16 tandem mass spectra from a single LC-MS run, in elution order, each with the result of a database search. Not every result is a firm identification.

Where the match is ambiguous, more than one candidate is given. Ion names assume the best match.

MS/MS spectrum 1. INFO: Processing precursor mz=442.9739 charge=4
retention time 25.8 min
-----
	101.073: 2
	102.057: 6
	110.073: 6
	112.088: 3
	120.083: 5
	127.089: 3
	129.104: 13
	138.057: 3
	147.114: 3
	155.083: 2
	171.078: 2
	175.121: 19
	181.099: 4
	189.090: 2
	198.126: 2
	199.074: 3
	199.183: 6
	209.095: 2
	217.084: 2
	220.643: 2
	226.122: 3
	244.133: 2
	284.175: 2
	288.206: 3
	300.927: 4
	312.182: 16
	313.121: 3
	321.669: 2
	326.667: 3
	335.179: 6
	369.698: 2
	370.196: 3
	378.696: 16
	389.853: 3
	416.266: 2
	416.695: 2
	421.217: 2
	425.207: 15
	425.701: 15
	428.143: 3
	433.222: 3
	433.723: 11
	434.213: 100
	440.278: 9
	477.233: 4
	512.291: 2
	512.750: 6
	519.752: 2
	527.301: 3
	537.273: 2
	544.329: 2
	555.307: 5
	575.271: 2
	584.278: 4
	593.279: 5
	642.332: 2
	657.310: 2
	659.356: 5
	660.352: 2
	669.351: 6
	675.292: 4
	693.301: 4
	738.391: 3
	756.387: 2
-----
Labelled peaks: 147.114: y1, 284.175: y2, 593.279: y10++, 657.310: y12++, 512.291: b5, 129.104: y1-H2O, 519.752: y9-H2O++, 584.278: y10-H2O++, 199.183: a2, 102.057: E immonium, 110.073: H immonium
Sequence: LLNNGAEEDKGDEVHK as its M+1 isotope (confidence 75%) or LLNN[+0.9840]GAEEDKGDEVHK (confidence 5%)

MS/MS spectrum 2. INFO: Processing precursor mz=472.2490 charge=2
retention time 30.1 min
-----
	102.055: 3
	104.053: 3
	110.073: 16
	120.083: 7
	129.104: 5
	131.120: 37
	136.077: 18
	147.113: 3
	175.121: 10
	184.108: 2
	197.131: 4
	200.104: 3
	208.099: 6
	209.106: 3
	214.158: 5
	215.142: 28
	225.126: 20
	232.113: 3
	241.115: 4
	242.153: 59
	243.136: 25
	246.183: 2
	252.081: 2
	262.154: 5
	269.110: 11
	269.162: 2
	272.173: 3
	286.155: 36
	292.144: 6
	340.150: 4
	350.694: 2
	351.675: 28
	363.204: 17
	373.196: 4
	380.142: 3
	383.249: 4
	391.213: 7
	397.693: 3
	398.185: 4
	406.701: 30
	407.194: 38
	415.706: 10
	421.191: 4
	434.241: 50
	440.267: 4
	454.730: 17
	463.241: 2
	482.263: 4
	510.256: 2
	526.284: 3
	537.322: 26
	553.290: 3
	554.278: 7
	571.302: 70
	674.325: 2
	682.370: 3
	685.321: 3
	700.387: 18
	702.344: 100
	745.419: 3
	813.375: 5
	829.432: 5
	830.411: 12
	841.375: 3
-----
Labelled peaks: 175.121: y1, 262.154: y2, 363.204: y3, 434.241: y4, 571.302: y5, 286.155: y5++, 702.344: y6, 351.675: y6++, 830.411: y7, 415.706: y7++, 242.153: b2, 373.196: b3, 510.256: b4, 553.290: y5-H2O, 554.278: y5-NH3, 685.321: y6-NH3, 813.375: y7-NH3, 406.701: y7-H2O++, 407.194: y7-NH3++, 225.126: b2-NH3, 214.158: a2, 482.263: a4, 463.241: precursor-H2O++, 209.106: internal-HA, 241.115: internal-MH-CO, 269.110: internal-MH, 340.150: internal-MHA, 104.053: M immonium, 110.073: H immonium
Sequence: LQMHATSR (confidence 99%)
Matched intensity: 68%

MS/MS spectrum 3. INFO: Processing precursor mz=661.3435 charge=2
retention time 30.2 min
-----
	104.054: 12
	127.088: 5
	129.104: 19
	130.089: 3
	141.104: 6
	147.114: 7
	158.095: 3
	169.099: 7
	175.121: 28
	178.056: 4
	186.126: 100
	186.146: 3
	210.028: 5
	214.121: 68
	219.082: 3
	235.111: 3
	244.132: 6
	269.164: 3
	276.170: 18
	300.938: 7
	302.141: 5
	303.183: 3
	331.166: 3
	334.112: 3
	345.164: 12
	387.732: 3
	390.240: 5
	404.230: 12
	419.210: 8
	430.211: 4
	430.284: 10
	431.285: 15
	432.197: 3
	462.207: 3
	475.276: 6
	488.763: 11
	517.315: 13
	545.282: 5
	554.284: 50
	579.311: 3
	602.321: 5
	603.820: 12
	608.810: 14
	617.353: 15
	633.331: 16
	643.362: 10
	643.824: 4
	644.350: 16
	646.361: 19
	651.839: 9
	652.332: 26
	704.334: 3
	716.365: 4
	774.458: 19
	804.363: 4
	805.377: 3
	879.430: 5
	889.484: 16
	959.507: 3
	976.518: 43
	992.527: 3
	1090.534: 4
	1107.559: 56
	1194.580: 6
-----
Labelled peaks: 175.121: y1, 303.183: y2, 404.230: y3, 517.315: y4, 646.361: y5, 774.458: y6, 387.732: y6++, 889.484: y7, 976.518: y8, 488.763: y8++, 1107.559: y9, 554.284: y9++, 603.820: y10++, 214.121: b2, 345.164: b3, 432.197: b4, 804.363: b7, 158.095: y1-NH3, 1090.534: y9-NH3, 545.282: y9-H2O++, 186.126: a2, 651.839: precursor-H2O++, 652.332: precursor-NH3++, 219.082: internal-MS, 244.132: internal-DK, 331.166: internal-SDK, 334.112: internal-MSD, 462.207: internal-MSDK, 104.054: M immonium
Sequence: NVMSDKEITQR as its M+1 isotope (confidence 99%)
Matched intensity: 69%
Protein's organism: Leuconostoc gelidum

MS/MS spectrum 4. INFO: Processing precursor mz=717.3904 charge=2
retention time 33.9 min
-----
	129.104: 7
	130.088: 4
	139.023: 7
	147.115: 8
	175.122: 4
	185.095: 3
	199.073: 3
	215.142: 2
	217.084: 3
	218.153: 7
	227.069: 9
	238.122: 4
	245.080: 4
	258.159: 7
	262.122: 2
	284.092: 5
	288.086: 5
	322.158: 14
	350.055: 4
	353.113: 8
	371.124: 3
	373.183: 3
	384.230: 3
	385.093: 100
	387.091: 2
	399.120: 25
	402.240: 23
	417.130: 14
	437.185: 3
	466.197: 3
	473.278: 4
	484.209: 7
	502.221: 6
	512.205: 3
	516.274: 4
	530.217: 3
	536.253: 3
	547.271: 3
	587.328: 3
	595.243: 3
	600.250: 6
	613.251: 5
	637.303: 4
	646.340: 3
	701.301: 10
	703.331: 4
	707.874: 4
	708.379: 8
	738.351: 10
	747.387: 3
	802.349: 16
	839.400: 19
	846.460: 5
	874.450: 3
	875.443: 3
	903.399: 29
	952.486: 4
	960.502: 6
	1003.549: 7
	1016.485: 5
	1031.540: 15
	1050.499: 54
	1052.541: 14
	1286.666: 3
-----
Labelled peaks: 147.115: y1, 218.153: y2, 402.240: y4, 473.278: y5, 587.328: y6, 547.271: b4, 646.340: b5, 747.387: b6, 846.460: b7, 960.502: b8, 1031.540: b9, 516.274: b9++, 1286.666: b12, 129.104: y1-H2O, 130.088: y1-NH3, 384.230: y4-H2O, 1003.549: a9, 708.379: precursor-NH3++
Sequence: RFNEVTVNAPSAK as its M+1 isotope (confidence 99%)
Matched intensity: 20%

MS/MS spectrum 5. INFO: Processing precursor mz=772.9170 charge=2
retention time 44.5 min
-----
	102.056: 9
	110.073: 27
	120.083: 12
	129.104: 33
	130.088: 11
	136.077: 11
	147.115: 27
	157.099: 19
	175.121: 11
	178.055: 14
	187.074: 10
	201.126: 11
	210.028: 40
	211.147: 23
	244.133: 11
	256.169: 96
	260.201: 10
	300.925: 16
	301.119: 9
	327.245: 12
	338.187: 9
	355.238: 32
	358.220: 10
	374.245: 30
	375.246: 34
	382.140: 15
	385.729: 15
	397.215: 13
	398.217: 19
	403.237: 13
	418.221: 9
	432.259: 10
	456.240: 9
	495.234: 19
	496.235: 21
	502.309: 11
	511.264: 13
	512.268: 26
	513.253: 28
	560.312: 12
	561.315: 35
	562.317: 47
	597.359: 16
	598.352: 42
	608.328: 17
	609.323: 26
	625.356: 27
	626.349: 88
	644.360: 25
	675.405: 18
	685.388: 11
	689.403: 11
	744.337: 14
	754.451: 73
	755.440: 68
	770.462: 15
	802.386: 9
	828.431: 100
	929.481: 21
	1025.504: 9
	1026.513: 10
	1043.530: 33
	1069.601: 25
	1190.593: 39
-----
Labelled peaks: 147.115: y1, 828.431: y9, 929.481: y10, 1043.530: y11, 1190.593: y12, 157.099: b2, 256.169: b3, 355.238: b4, 502.309: b5, 130.088: y1-NH3, 456.240: y10-H2O++, 129.104: a2, 327.245: a4, 301.119: internal-NAN[+0.9840], 120.083: F immonium
Sequence: GVVVFNTPGGNAN[+0.9840]AVK (confidence 60%) or GVVVFNTPGGN[+0.9840]ANAVK (confidence 20%)

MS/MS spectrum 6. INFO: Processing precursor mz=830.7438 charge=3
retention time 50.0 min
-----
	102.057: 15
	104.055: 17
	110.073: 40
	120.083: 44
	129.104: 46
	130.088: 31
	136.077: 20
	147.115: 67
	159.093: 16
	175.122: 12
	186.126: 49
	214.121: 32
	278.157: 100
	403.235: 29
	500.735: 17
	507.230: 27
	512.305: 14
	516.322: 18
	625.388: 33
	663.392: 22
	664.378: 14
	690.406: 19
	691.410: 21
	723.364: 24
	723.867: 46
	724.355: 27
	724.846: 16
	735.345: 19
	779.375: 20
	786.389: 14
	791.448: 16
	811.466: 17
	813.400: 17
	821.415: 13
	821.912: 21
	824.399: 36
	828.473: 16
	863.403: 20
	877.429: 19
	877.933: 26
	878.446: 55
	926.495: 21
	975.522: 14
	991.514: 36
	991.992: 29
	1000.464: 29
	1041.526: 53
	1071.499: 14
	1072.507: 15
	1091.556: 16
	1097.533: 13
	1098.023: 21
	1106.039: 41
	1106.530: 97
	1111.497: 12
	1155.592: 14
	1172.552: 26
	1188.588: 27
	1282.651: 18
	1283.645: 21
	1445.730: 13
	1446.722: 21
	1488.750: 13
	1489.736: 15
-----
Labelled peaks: 147.115: y1, 278.157: y2, 507.230: y4, 735.345: y6, 863.403: y7, 1000.464: y8, 500.735: y8++, 1071.499: y9, 1172.552: y10, 512.305: b4, 625.388: b5, 811.466: b6, 926.495: b7, 1041.526: b8, 1188.588: b9, 1488.750: b12, 813.400: b13++, 877.429: b14++, 129.104: y1-H2O, 130.088: y1-NH3, 824.399: precursor-NH3+++, 104.055: M immonium, 110.073: H immonium, 120.083: F immonium, 159.093: W immonium, 877.933: b14++ 13C, 1072.507: y9 13C
Sequence: RVQQLWDDFQTAHQLDNDMK as its M+2 isotope (confidence 99%)
Matched intensity: 47%

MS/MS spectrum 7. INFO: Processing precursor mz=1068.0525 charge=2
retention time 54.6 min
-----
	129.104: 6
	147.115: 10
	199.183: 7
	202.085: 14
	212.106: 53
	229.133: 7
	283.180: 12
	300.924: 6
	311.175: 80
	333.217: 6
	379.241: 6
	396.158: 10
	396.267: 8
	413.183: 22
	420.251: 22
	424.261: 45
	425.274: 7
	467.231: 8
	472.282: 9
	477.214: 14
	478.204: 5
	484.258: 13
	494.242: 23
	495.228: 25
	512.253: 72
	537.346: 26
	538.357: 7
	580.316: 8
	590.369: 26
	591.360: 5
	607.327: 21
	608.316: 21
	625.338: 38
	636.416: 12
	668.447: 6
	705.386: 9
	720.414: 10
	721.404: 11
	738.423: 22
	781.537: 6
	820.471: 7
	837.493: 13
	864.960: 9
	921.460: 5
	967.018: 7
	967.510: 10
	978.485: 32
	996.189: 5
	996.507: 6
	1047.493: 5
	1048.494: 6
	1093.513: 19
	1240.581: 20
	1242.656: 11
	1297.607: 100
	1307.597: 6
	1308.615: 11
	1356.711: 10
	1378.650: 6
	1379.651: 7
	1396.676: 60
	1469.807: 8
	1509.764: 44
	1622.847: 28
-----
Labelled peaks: 147.115: y1, 333.217: y3, 420.251: y4, 705.386: y7, 921.460: y9, 978.485: y10, 1093.513: y11, 1240.581: y12, 1297.607: y13, 1396.676: y14, 1509.764: y15, 1622.847: y16, 967.018: y19++, 202.085: b2, 413.183: b4, 512.253: b5, 625.338: b6, 738.423: b7, 837.493: b8, 129.104: y1-H2O, 1379.651: y14-NH3, 396.158: b4-NH3, 494.242: b5-H2O, 495.228: b5-NH3, 607.327: b6-H2O, 608.316: b6-NH3, 720.414: b7-H2O, 820.471: b8-NH3, 484.258: a5, 212.106: internal-NP, 311.175: internal-PNV, 424.261: internal-PNVI, 537.346: internal-PNVII, 636.416: internal-PNVIIV
Sequence: SNPNVIIVGFDGSEDGISSVK as its M+1 isotope (confidence 99%)
Matched intensity: 78%

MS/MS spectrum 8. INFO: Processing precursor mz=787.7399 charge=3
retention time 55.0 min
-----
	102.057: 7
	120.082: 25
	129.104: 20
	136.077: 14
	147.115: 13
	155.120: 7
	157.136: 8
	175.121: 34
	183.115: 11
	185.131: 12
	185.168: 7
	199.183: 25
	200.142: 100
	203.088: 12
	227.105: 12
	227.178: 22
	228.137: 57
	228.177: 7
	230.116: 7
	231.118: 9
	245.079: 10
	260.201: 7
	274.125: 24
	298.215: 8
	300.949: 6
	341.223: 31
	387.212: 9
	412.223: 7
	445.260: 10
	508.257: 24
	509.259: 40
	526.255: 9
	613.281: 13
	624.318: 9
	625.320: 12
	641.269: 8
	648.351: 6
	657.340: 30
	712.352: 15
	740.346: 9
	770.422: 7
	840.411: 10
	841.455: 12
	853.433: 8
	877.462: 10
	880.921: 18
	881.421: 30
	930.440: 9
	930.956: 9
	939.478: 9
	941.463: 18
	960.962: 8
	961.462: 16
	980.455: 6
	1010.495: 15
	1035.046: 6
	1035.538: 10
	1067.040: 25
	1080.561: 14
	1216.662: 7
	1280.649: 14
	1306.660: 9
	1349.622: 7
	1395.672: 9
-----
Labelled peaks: 175.121: y1, 613.281: y4, 712.352: y5, 840.411: y6, 941.463: y7, 1280.649: y10, 1395.672: y11, 960.962: y16++, 1010.495: y17++, 1067.040: y18++, 228.137: b2, 341.223: b3, 1080.561: b10, 1306.660: b12, 648.351: y5-CH4SO, 877.462: y7-CH4SO, 1035.046: y18-CH4SO++, 939.478: b17-NH3++, 200.142: a2, 199.183: internal-IL-CO, 203.088: internal-AM, 227.105: internal-PE, 227.178: internal-IL, 230.116: internal-TQ, 102.057: E immonium, 136.077: Y immonium, 961.462: y16++ 13C
Sequence: NILVAMSHVDPEITQVM[+15.9949]QYR as its M+1 isotope (confidence 99%)
Matched intensity: 53%
Protein's organism: Leuconostoc gelidum

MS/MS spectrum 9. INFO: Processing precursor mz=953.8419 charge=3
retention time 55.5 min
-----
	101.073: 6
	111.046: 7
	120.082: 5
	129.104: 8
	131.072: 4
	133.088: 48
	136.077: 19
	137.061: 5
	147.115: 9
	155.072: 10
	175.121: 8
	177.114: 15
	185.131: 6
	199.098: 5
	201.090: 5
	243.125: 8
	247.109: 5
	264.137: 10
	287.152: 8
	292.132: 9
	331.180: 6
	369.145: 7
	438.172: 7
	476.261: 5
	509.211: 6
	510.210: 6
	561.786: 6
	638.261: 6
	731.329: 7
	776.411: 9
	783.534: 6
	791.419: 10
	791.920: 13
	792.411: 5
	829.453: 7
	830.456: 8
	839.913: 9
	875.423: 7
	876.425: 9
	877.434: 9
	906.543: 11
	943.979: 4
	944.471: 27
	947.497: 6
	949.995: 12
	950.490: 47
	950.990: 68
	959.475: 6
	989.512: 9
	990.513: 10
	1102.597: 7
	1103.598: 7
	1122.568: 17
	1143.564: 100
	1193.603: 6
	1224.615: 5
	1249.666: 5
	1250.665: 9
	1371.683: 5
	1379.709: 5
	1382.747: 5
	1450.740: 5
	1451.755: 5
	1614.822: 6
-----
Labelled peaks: 147.115: y1, 476.261: y4, 1122.568: y10, 561.786: y10++, 1193.603: y11, 776.411: b15++, 129.104: y1-H2O, 947.497: precursor-NH3+++, 101.073: Q immonium, 136.077: Y immonium
Sequence: AYADALAVHNIQVNAIAPGYIDTPMTK as its M+2 isotope (confidence 60%)

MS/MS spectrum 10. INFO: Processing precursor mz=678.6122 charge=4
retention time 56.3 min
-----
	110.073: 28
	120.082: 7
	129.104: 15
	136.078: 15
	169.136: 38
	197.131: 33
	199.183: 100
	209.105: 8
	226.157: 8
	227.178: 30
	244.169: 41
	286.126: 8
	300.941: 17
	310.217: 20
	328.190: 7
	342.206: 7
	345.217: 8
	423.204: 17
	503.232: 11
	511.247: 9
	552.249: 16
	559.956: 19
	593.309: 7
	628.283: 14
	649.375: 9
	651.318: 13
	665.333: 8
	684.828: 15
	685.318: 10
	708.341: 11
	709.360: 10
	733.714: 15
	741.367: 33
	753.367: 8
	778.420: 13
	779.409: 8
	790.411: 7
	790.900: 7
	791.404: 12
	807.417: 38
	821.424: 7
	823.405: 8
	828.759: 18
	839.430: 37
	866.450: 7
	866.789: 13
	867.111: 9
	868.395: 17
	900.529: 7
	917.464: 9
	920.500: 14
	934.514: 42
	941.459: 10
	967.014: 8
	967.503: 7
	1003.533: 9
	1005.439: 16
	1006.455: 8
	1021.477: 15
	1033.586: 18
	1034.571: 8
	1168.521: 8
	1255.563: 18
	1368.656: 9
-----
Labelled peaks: 244.169: y2, 345.217: y3, 753.367: y6, 868.395: y7, 503.232: y8++, 1168.521: y9, 1255.563: y10, 628.283: y10++, 1368.656: y11, 684.828: y11++, 741.367: y12++, 790.900: y13++, 839.430: y14++, 559.956: y14+++, 917.464: y16++, 967.014: y17++, 733.714: y19+++, 790.411: y21+++, 828.759: y22+++, 866.450: y23+++, 227.178: b2, 342.206: b3, 649.375: b6, 778.420: b7, 934.514: b9, 1033.586: b10, 129.104: y1-H2O, 226.157: y2-H2O, 328.190: y3-NH3, 941.459: y8-CH4SO, 199.183: a2, 169.136: internal-VP-CO, 197.131: internal-VP, 209.105: internal-AH, 310.217: internal-PVI, 423.204: internal-DVAH, 110.073: H immonium, 120.082: F immonium, 136.078: Y immonium, 791.404: y13++ 13C, 866.789: y23+++ 13C
Sequence: IIDVAHEVGVPVILSYHDFNM[+15.9949]TPK as its M+1 isotope (confidence 99%)
Matched intensity: 74%
Protein's organism: Leuconostoc gelidum

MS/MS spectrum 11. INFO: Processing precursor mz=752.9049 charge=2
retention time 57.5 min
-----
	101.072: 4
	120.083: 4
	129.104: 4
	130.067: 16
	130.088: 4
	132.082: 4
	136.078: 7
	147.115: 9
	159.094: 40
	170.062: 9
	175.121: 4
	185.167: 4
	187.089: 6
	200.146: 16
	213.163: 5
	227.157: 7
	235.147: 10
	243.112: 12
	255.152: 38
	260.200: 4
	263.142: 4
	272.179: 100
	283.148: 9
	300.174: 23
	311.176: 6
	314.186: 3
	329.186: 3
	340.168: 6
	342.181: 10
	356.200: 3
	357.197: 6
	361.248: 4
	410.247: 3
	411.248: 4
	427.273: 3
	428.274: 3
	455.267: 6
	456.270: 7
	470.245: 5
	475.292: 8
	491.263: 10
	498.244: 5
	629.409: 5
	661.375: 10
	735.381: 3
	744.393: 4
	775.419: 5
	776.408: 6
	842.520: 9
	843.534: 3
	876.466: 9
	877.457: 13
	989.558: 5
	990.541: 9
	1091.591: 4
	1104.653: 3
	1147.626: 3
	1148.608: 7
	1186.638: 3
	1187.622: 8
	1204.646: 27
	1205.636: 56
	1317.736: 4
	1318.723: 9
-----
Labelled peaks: 147.115: y1, 260.200: y2, 361.248: y3, 475.292: y4, 661.375: y5, 776.408: y6, 877.457: y7, 990.541: y8, 1091.591: y9, 1148.608: y10, 1205.636: y11, 1318.723: y12, 300.174: b2, 357.197: b3, 129.104: y1-H2O, 130.088: y1-NH3, 1187.622: y11-H2O, 272.179: a2, 744.393: precursor-NH3++, 311.176: internal-NTI-H2O, 329.186: internal-NTI, 159.094: W immonium
Sequence: WLGGTLTN[+0.9840]WNTIK (confidence 95%)
Matched intensity: 52%

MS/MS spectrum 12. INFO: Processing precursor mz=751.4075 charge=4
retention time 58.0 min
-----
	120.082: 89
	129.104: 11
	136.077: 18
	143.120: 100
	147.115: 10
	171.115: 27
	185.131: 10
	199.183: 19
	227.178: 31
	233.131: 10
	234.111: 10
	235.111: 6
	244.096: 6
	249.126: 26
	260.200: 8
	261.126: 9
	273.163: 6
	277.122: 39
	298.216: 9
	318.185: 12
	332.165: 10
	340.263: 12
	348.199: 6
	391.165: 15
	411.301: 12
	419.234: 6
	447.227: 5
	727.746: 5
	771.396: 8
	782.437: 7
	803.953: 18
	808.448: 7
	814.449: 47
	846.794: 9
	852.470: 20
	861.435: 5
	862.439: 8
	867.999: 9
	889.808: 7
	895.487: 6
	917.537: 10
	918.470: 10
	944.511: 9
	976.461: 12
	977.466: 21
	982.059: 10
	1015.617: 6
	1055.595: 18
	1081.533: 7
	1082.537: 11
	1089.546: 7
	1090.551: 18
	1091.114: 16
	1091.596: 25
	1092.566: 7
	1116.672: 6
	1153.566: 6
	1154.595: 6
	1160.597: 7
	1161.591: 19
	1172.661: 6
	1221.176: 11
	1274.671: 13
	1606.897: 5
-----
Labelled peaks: 147.115: y1, 260.200: y2, 1015.617: y9, 1116.672: y10, 1606.897: y14, 803.953: y14++, 867.999: y15++, 917.537: y16++, 982.059: y17++, 1055.595: y18++, 1091.114: y19++, 727.746: y19+++, 1221.176: y21++, 814.449: y21+++, 852.470: y22+++, 895.487: y23+++, 944.511: y24+++, 171.115: b2, 318.185: b3, 447.227: b4, 129.104: y1-H2O, 143.120: a2, 419.234: a4, 185.131: internal-IA, 199.183: internal-LL-CO, 227.178: internal-LL, 233.131: internal-PY-CO, 235.111: internal-YA, 244.096: internal-EN, 249.126: internal-FE-CO, 261.126: internal-PY, 277.122: internal-FE, 298.216: internal-IAL, 332.165: internal-PYA, 391.165: internal-FEN, 411.301: internal-IALL, 120.082: F immonium, 136.077: Y immonium
Sequence: GIFENPYAFEVKPQQHTLEESIALLK as its M+1 isotope (confidence 95%)
Matched intensity: 73%
Protein's organism: Leuconostoc gelidum

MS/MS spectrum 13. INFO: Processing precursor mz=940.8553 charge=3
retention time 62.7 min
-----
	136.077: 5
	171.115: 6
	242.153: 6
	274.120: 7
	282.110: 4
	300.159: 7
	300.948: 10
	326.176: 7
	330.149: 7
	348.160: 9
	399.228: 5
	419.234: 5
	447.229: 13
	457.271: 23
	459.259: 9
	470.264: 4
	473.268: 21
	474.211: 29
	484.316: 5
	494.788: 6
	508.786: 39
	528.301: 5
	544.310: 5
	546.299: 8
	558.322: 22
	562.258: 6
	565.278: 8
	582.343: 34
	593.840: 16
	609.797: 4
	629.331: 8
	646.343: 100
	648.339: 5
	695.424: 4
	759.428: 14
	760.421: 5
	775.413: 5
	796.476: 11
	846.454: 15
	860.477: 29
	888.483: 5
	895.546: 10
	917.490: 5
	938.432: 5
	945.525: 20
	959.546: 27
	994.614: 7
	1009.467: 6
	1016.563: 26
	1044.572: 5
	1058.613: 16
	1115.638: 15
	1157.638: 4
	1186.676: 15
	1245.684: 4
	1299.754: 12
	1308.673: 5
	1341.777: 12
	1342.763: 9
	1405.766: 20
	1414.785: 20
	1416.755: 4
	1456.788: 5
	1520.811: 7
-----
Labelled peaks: 646.343: y5, 759.428: y6, 860.477: y7, 959.546: y8, 1058.613: y9, 1405.766: y12, 1520.811: y13, 565.278: b6, 775.413: b8, 846.454: b9, 945.525: b10, 473.268: b10++, 1016.563: b11, 508.786: b11++, 1115.638: b12, 558.322: b12++, 1186.676: b13, 593.840: b13++, 1299.754: b14, 1414.785: b15, 582.343: y5-CH4SO, 695.424: y6-CH4SO, 796.476: y7-CH4SO, 895.546: y8-CH4SO, 994.614: y9-CH4SO, 1341.777: y12-CH4SO, 1456.788: y13-CH4SO, 1245.684: y23-NH3++, 171.115: internal-AV, 242.153: internal-AVA, 300.159: internal-AID, 326.176: internal-DPL, 330.149: internal-PSY-H2O, 348.160: internal-PSY, 399.228: internal-VAID, 447.229: internal-PSYV, 546.299: internal-PSYVV, 136.077: Y immonium
Sequence: GAALHDPLAVAVAIDPSYVVTIPLNM[+15.9949]R as its M+1 isotope (confidence 95%)
Matched intensity: 77%

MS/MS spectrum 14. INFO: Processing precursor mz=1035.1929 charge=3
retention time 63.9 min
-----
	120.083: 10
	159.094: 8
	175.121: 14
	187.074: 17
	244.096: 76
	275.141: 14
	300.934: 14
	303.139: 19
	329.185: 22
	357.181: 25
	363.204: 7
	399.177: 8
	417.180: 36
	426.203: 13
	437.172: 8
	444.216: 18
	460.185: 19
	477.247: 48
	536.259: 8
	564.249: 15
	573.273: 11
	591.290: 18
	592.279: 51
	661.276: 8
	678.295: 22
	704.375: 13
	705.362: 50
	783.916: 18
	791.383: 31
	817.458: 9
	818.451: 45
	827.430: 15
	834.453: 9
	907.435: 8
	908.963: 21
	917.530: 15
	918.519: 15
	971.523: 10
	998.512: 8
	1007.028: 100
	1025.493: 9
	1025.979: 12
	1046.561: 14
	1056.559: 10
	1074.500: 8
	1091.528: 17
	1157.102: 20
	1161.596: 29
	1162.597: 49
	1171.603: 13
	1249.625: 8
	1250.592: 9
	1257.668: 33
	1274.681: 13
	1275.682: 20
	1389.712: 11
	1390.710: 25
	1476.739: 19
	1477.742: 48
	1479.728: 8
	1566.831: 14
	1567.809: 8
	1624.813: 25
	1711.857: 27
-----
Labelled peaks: 175.121: y1, 834.453: y7, 971.523: y8, 1171.603: y10, 1566.831: y14, 783.916: y14++, 827.430: y15++, 908.963: y16++, 1007.028: y18++, 1056.559: y19++, 1157.102: y21++, 303.139: b2, 417.180: b3, 564.249: b4, 678.295: b5, 791.383: b6, 1091.528: b9, 998.512: y18-NH3++, 399.177: b3-H2O, 661.276: b5-NH3, 1074.500: b9-NH3, 275.141: a2, 536.259: a4, 329.185: internal-QLS, 120.083: F immonium
Sequence: [+26.0157]-EFNFNISNVPVYSPNAIAEHSMIQLSR (confidence 85%)
Matched intensity: 35%

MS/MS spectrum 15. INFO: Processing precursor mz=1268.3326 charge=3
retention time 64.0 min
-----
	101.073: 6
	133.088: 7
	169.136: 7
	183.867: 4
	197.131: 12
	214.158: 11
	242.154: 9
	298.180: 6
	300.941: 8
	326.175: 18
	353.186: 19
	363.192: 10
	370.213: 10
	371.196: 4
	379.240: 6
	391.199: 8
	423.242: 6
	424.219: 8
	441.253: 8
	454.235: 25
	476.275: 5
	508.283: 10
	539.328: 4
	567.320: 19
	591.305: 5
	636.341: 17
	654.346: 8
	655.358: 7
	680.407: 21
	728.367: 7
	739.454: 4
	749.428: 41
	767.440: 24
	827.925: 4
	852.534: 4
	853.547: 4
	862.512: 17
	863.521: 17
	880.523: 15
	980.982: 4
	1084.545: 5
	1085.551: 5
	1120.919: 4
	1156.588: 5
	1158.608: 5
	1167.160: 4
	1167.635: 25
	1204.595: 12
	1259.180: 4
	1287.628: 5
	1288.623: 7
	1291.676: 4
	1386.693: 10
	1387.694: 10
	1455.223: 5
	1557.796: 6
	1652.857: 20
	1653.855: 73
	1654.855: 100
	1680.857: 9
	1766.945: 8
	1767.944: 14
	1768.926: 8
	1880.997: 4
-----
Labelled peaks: 391.199: y3, 1084.545: y20++, 1455.223: y27++, 1680.857: y31++, 242.154: b2, 370.213: b3, 441.253: b4, 353.186: b3-NH3, 423.242: b4-H2O, 424.219: b4-NH3, 101.073: a1, 214.158: a2
Sequence: QIQAPLLQAENVTNIAGYGVSGMVNN[+0.9840]THYLLVSER as its M+2 isotope (confidence 5%) or QIQAPLLQAEN[+0.9840]VTNIAGYGVSGMVNNTHYLLVSER as its M+2 isotope (confidence 5%) or QIQAPLLQAENVTN[+0.9840]IAGYGVSGMVNNTHYLLVSER as its M+2 isotope (confidence 5%) or QIQAPLLQAENVTNIAGYGVSGMVN[+0.9840]NTHYLLVSER as its M+2 isotope (confidence 5%)

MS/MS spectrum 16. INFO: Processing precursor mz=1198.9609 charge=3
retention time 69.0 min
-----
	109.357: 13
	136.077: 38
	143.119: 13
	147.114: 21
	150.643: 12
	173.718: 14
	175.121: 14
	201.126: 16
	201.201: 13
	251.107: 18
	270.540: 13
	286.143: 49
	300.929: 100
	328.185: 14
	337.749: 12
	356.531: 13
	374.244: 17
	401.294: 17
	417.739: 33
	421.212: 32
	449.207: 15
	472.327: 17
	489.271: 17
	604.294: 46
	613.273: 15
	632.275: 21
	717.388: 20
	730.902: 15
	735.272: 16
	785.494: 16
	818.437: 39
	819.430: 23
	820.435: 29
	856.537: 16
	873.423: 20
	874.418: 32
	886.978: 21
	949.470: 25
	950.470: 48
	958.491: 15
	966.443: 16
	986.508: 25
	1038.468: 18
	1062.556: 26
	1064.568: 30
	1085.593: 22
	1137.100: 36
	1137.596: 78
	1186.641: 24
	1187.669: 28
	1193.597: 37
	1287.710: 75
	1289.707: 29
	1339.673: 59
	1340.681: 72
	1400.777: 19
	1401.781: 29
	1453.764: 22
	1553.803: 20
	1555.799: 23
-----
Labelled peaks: 175.121: y1, 401.294: y3, 472.327: y4, 785.494: y7, 856.537: y8, 1085.593: y10, 1186.641: y11, 1287.710: y12, 1400.777: y13, 1137.100: y21++, 136.077: Y immonium, 1137.596: y21++ 13C, 1401.781: y13 13C
Sequence: LNDAYVGMNDIIPESGNFQLITTNDAEALALLR as its M+3 isotope (confidence 80%)

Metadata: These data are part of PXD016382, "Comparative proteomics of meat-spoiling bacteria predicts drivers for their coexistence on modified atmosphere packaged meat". Digestion protease: trypsin. Instrument = Q Exactive HF-X; fragmentation = HCD.